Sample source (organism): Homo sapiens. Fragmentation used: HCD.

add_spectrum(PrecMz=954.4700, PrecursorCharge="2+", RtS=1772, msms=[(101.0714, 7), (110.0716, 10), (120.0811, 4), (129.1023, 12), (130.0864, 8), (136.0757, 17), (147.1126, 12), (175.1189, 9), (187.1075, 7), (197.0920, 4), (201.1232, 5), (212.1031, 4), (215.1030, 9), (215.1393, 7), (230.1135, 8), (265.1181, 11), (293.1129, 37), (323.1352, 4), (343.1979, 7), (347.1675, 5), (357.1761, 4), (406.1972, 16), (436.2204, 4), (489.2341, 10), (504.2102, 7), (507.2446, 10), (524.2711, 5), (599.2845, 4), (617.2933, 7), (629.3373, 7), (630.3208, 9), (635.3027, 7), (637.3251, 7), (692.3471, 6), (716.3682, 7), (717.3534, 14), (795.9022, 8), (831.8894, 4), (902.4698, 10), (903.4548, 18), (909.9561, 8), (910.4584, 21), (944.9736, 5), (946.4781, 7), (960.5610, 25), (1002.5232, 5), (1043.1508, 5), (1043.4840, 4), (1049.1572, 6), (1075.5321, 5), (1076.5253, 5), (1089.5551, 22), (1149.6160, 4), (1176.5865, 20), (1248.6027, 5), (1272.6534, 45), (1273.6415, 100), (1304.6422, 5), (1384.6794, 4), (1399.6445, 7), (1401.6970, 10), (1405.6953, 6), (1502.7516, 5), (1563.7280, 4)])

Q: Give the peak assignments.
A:
m/z 101.0714: immonium Q
m/z 136.0757: immonium Y
m/z 175.1189: y1
m/z 187.1075: int SV
m/z 212.1031: int TQ-H2O
m/z 215.1393: int LT
m/z 230.1135: int TQ
m/z 265.1181: a2
m/z 293.1129: b2
m/z 343.1979: int LTQ
m/z 406.1972: b3
m/z 489.2341: b4-H2O
m/z 507.2446: b4
m/z 617.2933: b5-H2O
m/z 630.3208: y6
m/z 635.3027: b5
m/z 637.3251: y13²⁺
m/z 692.3471: y14-H2O²⁺
m/z 717.3534: y7
m/z 903.4548: y9
m/z 1002.5232: y10
m/z 1089.5551: y11
m/z 1176.5865: y12
m/z 1273.6415: y13
m/z 1384.6794: y14-NH3
m/z 1401.6970: y14
m/z 1502.7516: y15

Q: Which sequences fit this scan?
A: YELTQPSSVSVSPGQ[Deamidated]TAR
Certainty: almost certain, 99%

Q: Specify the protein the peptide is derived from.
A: Immunoglobulin lambda variable 3-27 (IGLV3-27, P01718), residues 21 to 38.

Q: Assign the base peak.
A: What appears at m/z 1273.6415 is y13, namely the last 13 residues (PSSVSVSPGQTAR), charge 1+.

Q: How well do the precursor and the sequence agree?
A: Calculation gives m/z 954.4709, hence an error of -0.9 ppm.